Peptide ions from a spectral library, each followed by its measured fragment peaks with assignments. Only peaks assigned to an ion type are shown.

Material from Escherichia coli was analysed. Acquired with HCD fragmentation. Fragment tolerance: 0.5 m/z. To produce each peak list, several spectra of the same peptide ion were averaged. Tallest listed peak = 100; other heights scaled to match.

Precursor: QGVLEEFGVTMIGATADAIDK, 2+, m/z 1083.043
186.16	42	b2
285.16	24	b3
509.26	25	b5-H2O
510.17	27	b5-NH3
527.25	43	b5
638.42	23	b6-H2O
733.53	36	y7
843.23	28	b8-NH3
861.54	50	y9
941.55	26	b9-H2O
974.60	26	y10
1074.27	52	parent-H2O 2+
1105.57	27	y11
1206.49	100	y12
1305.74	24	y13
1362.71	90	y14
1509.79	37	y15
Conf.: 0.99